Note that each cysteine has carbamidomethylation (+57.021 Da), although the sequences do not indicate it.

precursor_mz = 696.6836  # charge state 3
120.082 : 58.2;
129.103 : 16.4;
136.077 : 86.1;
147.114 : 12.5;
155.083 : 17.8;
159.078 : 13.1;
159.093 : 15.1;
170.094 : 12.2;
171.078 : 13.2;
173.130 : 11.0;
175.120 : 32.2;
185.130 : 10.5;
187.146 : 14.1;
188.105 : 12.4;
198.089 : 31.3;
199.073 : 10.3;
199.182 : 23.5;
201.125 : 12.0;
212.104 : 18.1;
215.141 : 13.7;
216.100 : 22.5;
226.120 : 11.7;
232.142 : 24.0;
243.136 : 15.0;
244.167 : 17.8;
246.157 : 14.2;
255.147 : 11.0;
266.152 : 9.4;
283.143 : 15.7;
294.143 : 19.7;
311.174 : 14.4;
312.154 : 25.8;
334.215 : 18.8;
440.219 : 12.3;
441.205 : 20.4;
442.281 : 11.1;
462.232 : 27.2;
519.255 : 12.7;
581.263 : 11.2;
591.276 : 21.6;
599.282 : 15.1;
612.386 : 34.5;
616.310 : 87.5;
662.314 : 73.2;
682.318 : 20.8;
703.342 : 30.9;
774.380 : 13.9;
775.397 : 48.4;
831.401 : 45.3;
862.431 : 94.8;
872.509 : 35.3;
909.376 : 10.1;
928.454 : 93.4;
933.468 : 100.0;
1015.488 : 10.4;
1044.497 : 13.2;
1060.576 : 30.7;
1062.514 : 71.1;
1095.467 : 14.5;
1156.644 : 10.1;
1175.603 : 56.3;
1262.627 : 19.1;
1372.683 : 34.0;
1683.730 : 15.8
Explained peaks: 120.082 -> imm. F, 175.120 -> y1+, 188.105 -> y3++, 198.089 -> int GTG-H2O, 199.182 -> a2+, 216.100 -> int GTG, 226.120 -> int PGA, 246.157 -> y2+, 283.143 -> int PNA, 462.232 -> y4+, 519.255 -> y5+, 599.282 -> y6-NH3+, 616.310 -> y6+, 703.342 -> y7+, 774.380 -> y8+, 831.401 -> y9+, 928.454 -> y10+, 1015.488 -> y11+
Candidates, best first: {"LIPNATGTGTFSPGASPGSEAR": "99%"}
PTMs: none | Theoretical neutral mass: 2087.0283 Da | Mass error: +0.3 ppm | Bonds covered: 11 of 21 | Protein: Serine/threonine-protein kinase N1 (PKN1, Q16512) | Species: Homo sapiens | Order not fixed by the main ion series: L1-F11

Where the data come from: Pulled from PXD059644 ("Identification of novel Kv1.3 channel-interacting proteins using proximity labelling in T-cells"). The sample under study is from Homo sapiens. Proximity-labelling proteomics to find proteins interacting with the Kv1.3 potassium channel in Jurkat T cells. TurboID was fused to the N or C terminus of Kv1.3, or to a C-terminal fusion lacking the PDZ-binding motif, and stably expressed. Biotinylated proteins (streptavidin pull-down) and whole-cell proteomes were compared with untransduced control cells (n=3 per group). Peptides were generated by digestion with trypsin. The mass spectrometer was Q Exactive. Peaks come from MaxQuant's processed lists, in which most multiply charged fragments are given as 1+.